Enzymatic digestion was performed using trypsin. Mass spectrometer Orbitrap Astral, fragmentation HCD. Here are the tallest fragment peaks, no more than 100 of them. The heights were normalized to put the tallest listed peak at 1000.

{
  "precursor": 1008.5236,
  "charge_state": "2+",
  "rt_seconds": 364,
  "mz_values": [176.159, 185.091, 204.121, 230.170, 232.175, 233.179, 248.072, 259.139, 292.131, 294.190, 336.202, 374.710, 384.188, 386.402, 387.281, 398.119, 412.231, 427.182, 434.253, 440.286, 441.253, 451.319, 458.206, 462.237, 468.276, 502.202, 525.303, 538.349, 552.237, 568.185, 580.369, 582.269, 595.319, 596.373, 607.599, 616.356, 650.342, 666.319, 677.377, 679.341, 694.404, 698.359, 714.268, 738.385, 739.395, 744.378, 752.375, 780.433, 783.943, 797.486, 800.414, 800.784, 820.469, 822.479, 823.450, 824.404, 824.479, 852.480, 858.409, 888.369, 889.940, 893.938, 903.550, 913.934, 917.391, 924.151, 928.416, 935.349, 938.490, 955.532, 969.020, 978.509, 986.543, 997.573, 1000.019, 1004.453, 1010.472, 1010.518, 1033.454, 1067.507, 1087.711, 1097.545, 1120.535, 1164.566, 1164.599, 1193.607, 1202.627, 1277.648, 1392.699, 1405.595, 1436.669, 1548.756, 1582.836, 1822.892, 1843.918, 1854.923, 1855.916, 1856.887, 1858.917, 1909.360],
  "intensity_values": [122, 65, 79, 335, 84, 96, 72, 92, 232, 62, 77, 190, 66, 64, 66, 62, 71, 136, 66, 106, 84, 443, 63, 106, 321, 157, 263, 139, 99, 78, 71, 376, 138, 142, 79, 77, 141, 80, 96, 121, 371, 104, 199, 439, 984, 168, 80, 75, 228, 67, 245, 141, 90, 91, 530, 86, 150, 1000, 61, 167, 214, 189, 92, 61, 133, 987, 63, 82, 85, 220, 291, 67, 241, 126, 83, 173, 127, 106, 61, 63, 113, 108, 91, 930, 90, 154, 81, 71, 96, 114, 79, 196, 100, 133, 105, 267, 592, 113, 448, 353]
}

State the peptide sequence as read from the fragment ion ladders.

For precursor m/z 1008.5236 and charge 2+: neutral mass 2015.033 Da.

y ladder, starting at 19.018 for water plus a proton, read from the C-terminus:
y1 451.319: +432.301 = K(+304.21)
y2 580.369: +129.050 = E
y3 694.404: +114.035 = N
y4 823.450: +129.046 = E
y5 938.490: +115.040 = D
y7 1164.566: +226.076 = a gap that fits E + P (order open)
y8 1277.648: +113.082 = L/I
y? 1548.756: +271.108 = a gap, not read here
Gap between the last y ion and the whole peptide (MH+): 467.28 = Y with the terminal +304.21

b series, reading in from the N-terminus, initial value a proton (1.007):
b1 468.276: +467.269 = Y with the terminal +304.21
b2 525.303: +57.027 = G
b4 739.395: +214.092 = a gap that fits D + V (order open)
b5 852.480: +113.085 = L/I
b? 1193.607: +341.127 = a gap, not read here

From these steps alone: [TMTpro]-YG[214.092]L[226.076]DENEK[TMTpro]. L is written for L/I.

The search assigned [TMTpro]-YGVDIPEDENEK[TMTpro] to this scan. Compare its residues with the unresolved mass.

The gap of 214.092 is VD, calculated 214.095.
The gap of 226.076 is PE, calculated 226.095.
Its calculated mass is 2015.034 Da, and the precursor gives 2015.033.

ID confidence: 99%
Interpreted peaks: 451.319 = y1 | 580.369 = y2 | 694.404 = y3 | 823.450 = y4 | 938.490 = y5 | 1067.507 = y6 | 1164.566 = y7 | 1277.648 = y8 | 1392.699 = y9 | 1548.756 = y11 | 468.276 = b1 | 525.303 = b2 | 739.395 = b4 | 852.480 = b5 | 1193.607 = b8 | 1436.669 = b10 | 677.377 = y3-NH3 | 440.286 = a1 | 596.373 = a3 | 824.479 = a5 | 1000.019 = prec-NH3++